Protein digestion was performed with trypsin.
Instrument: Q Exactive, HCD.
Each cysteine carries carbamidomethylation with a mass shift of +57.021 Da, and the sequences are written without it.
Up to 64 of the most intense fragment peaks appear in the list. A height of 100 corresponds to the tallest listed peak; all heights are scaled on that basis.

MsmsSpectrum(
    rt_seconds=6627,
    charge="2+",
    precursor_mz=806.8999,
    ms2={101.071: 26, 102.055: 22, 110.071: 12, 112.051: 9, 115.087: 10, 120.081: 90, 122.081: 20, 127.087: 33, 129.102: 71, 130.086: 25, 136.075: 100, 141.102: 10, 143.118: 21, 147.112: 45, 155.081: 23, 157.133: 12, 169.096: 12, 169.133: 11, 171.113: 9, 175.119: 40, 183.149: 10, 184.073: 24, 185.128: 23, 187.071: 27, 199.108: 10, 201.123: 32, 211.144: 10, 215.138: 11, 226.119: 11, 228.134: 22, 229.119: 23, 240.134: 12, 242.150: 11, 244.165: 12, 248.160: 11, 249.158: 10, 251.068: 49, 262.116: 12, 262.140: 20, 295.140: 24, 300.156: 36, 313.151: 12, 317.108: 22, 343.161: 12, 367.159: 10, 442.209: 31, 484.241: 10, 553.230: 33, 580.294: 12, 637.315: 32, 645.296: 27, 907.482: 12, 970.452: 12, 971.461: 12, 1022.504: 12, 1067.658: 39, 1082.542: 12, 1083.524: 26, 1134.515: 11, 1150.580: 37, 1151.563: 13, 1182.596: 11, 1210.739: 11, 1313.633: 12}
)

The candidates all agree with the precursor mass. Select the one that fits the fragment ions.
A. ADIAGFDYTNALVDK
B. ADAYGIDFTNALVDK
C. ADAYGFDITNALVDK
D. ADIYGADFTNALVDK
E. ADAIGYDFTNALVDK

The peptide is ADIYGADFTNALVDK (D).

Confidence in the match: very high, 99%
Interpreted peaks: 147.112 is y1+, 262.140 is y2+, 907.482 is y8+, 1022.504 is y9+, 1150.580 is y11+, 1313.633 is y12+, 187.071 is b2+, 300.156 is b3+, 129.102 is y1-H2O+, 130.086 is y1-NH3+, 120.081 is F immonium, 136.075 is Y immonium